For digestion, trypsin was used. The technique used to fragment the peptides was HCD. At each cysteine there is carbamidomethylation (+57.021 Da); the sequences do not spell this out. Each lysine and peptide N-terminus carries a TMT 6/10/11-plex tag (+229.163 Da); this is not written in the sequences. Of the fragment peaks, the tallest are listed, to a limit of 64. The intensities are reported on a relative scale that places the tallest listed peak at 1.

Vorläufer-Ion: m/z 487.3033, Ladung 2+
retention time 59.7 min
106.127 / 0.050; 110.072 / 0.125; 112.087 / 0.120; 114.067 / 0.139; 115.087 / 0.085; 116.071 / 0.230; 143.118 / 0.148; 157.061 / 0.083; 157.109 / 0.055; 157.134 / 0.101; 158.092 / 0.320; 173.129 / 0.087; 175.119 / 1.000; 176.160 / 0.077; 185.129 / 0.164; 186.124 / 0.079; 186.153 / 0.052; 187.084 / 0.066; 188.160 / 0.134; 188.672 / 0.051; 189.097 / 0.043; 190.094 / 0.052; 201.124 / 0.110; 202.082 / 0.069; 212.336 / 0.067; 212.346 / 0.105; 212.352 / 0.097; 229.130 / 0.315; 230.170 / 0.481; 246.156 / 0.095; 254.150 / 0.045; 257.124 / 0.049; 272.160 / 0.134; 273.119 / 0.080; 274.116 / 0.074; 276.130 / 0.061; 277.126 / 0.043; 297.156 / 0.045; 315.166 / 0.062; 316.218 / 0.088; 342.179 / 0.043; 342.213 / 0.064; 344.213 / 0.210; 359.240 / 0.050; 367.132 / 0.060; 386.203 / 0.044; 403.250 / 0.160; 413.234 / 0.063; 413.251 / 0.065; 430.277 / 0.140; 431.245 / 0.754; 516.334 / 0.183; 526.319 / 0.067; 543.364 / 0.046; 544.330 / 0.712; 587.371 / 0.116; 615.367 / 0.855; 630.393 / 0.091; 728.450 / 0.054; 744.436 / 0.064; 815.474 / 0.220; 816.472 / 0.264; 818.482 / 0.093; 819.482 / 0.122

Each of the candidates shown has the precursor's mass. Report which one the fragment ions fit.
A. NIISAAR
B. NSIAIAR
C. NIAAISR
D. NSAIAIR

The peptide is NSIAIAR (B).

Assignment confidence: almost certain, 99%
Assigned peaks:
* 112.087 = imm R-NH3
* 157.109 = y1-H2O
* 157.134 = int. IA-CO
* 158.092 = y1-NH3
* 173.129 = int. SI-CO
* 175.119 = y1
* 185.129 = int. IA
* 201.124 = int. SI
* 229.130 = y2-NH3
* 230.170 = intact tag
* 246.156 = y2
* 254.150 = int. SIA-H2O
* 272.160 = int. SIA
* 316.218 = a1
* 342.213 = y3-NH3
* 344.213 = b1
* 359.240 = y3
* 403.250 = a2
* 413.234 = b2-H2O
* 413.251 = y4-NH3
* 430.277 = y4
* 431.245 = b2
* 516.334 = a3
* 526.319 = b3-H2O
* 543.364 = y5
* 544.330 = b3
* 587.371 = a4
* 615.367 = b4
* 630.393 = y6
* 728.450 = b5